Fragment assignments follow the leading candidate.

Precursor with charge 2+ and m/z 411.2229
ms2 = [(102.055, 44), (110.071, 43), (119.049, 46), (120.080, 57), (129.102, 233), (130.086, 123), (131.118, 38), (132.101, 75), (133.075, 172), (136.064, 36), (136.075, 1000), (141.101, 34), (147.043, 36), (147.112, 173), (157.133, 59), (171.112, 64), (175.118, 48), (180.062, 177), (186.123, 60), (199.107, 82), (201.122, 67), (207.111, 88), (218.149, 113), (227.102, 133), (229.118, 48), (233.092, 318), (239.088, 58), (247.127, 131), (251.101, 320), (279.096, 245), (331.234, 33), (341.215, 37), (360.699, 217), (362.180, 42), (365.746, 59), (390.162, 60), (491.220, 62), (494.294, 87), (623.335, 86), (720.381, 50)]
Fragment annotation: 136.08 Imm-Y; 129.10 y1-H2O+; 360.70 y6++; 147.11 y1+; 227.10 PE internal; 130.09 y1-NH3+; 218.15 y2+; 494.29 y4+; 623.34 y5+; 199.11 b2+; 201.12 y2-NH3+; 171.11 a2+; 491.22 b4+; 390.16 PEY internal; 720.38 y6+; 102.06 Imm-E; 331.23 y3+
Matches:
1. TPEYLAK: firm
Theoretical neutral mass: 820.4331 Da
Precursor error: -2.2 ppm
Cleavages seen: 6 of 6
Order not shown by the fragments: none

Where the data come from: Sample source (organism): Saccharomycopsis capsularis. Experimental condition: strain: NRRL Y-17639; genotype: wild type; material: cells; medium: YPD agar; time: vegetative growth, 3 days. Proteins were proteolysed with trypsin. These are HCD spectra acquired on Q Exactive.